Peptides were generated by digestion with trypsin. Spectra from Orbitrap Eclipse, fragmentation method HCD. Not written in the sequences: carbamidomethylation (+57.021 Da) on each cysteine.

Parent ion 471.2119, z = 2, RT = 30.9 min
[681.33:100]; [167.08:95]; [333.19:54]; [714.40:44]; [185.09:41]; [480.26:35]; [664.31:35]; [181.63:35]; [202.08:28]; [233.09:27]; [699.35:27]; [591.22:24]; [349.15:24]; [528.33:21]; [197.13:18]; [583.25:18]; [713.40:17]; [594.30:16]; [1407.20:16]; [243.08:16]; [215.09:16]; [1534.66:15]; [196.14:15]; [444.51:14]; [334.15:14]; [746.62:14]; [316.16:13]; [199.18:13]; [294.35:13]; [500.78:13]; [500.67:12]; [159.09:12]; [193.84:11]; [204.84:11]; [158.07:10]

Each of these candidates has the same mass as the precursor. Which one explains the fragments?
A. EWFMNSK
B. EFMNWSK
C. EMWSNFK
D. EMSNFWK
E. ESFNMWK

D = EMSNFWK. Matched b and y ions stand at 0 for A, 0 for B, 1 for C, 4 for D and 1 for E.

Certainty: secure, 99%
Matched peaks:
  159.09 imm. W
  233.09 a2
  243.08 b2-H2O
  316.16 y2-NH3
  333.19 y2
  349.15 internal SNF
  480.26 y3
  591.22 b5-H2O
  594.30 y4
  664.31 y5-NH3
  681.33 y5